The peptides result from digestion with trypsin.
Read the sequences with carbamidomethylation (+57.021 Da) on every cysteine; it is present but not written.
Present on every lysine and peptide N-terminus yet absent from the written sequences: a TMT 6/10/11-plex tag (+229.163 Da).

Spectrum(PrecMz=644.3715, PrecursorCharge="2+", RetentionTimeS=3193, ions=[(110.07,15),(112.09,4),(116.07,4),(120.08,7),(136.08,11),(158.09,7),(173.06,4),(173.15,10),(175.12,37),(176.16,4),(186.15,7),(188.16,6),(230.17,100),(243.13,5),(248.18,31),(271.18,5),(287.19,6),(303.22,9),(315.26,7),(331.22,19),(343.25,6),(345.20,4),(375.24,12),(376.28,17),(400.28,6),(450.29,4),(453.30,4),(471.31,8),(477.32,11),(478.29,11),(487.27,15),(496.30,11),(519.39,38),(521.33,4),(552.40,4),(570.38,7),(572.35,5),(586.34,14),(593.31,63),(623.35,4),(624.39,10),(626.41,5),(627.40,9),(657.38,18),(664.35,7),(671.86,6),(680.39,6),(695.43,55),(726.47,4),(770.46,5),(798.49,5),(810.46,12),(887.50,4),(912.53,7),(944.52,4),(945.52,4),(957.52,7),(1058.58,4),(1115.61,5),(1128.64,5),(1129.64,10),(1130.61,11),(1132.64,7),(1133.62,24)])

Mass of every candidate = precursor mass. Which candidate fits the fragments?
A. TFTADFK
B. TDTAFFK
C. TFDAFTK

Chosen: C (TFDAFTK). Number of matched b and y ions: 5 for A, 3 for B and 10 for C.

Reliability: 99%
Assigned peaks: y1 at 376.28 | y2 at 477.32 | y3 at 624.39 | y4 at 695.43 | y5 at 810.46 | y6 at 957.52 | b1 at 331.22 | b2 at 478.29 | b3 at 593.31 | b4 at 664.35 | a1 at 303.22 | a2 at 450.29 | imm. F at 120.08 | tag ion at 230.17